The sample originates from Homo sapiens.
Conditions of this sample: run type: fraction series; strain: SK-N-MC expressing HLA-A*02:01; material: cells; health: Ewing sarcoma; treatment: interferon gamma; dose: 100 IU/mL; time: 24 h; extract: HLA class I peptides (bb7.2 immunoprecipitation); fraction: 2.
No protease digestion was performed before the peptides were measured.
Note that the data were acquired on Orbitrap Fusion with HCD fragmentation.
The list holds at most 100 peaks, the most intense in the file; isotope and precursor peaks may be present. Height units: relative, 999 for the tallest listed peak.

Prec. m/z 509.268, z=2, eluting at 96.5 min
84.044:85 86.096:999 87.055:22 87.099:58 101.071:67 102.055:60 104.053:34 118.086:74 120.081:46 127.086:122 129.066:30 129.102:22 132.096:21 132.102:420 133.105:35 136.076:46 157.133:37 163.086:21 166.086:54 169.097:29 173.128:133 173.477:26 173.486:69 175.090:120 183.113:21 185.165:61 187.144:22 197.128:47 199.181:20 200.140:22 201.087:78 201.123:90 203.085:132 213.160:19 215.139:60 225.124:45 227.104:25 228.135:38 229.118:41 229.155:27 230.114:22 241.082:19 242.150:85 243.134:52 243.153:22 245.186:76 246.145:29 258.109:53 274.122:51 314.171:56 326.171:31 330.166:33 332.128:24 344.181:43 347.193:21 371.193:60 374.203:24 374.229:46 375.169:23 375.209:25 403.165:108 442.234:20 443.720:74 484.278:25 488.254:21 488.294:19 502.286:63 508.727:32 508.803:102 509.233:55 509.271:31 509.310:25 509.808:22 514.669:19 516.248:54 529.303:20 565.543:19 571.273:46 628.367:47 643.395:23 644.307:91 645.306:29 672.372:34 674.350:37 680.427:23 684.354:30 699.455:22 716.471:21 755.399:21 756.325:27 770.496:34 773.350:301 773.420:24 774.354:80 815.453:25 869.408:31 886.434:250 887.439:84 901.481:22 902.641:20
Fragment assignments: immonium E-H2O 84.044; immonium L/I 86.096; immonium L/I isotope 87.099; immonium Q 101.071; immonium E 102.055; immonium M 104.053; y1+ 132.102; y1+ isotope 133.105; a2+ 175.090; int(AE) 201.087; b2+ 203.085; int(EL-CO) 215.139; int(EL-H2O) 225.124; int(QE-CO) 230.114; int(LQ) 242.150; int(EL) 243.134; int(LQ) isotope 243.153; y2+ 245.186; int(QE) 258.109; b3+ 274.122; int(AEL) 314.171; int(MAE) 332.128; int(ELQ) 371.193; y3+ 374.229; a4+ 375.169; b4+ 403.165; y4-H2O+ 484.278; a5+ 488.254; y4+ 502.286; precursor++ 509.271; b5+ 516.248; b6+ 644.307; b6+ isotope 645.306; b7-NH3+ 756.325; b7+ 773.350; b7+ isotope 774.354; y7+ 815.453; b8-NH3+ 869.408; b8+ 886.434; b8+ isotope 887.439
First choice: AMAELQELL
Est. probability: 99%
Calculated monoisotopic mass: 1016.5212 Da | Explained intensity: 64% | Backbone bonds with an ion: 7 of 8 | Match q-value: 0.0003 | Protein's organism: Homo sapiens | Neutral mass: 1016.521 Da | Residues whose order the peaks leave open: A1-M2